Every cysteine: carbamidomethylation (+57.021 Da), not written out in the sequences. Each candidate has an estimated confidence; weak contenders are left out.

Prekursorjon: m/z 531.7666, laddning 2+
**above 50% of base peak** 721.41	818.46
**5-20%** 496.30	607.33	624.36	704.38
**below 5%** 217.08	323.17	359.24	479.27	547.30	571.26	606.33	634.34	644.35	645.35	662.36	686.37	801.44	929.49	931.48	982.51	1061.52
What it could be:
1. DEPPQHALR 99%
Modified residues: none
Elemental formula: C45H71N15O15
Backbone bonds with an ion: 5 of 8
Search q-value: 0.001
Protein's organism: Mus musculus
Observed mass: 1061.519 Da
Cleavage: one end was not made by the enzyme
Order taken from the database: D1-E2, A7-R9
Ion assignments: 217.08 [a2]; 323.17 [PPQ internal]; 359.24 [y3]; 479.27 [y4-17]; 496.30 [y4]; 547.30 [PQHAL internal]; 607.33 [y5-17]; 624.36 [y5]; 644.35 [PPQHAL internal]; 704.38 [y6-17]; 721.41 [y6]; 801.44 [y7-17]; 818.46 [y7]; 929.49 [y8-18]

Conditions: The origin of the sample is Mus musculus. Sample conditions: material: sperm from caudal epididymis; time: 8 weeks old; multiplexed genotypes: Tmem232 knockout and wild type. Digest: trypsin. Data acquired on timsTOF Pro. Fragments with a clear isotope pattern were recalculated as singly charged ions.